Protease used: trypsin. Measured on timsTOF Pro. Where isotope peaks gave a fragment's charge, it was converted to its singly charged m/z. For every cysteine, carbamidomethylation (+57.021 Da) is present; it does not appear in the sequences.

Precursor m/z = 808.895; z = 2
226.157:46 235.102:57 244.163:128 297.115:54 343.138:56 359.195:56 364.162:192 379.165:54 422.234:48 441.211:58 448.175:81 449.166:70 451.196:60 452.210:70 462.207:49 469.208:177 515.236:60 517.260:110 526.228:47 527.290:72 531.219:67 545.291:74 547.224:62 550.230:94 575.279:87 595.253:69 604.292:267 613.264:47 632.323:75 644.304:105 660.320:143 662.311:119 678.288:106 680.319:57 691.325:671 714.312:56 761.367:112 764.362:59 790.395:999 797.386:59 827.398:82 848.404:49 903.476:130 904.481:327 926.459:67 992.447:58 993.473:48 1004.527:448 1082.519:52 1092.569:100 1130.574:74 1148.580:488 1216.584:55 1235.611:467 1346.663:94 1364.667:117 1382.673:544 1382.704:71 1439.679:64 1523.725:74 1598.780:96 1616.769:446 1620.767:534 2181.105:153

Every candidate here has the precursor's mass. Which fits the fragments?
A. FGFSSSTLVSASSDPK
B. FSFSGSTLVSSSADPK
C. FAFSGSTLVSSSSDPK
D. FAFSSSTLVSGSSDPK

Answer: B (FSFSGSTLVSSSADPK).

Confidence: 99%
Peak assignments:
y2 244.163
y3 359.195
b3-H2O 364.162
a4 441.211
b4-H2O 451.196
b4 469.208
y5 517.260
b5 526.228
b6-H2O 595.253
y6 604.292
b6 613.264
y7 691.325
b7 714.312
y8 790.395
b8 827.398
y9 903.476
b9 926.459
y10 1004.527
b11-H2O 1082.519
y12-H2O 1130.574
y12 1148.580
y13 1235.611
y14-H2O 1364.667
y14 1382.673
prec 1616.769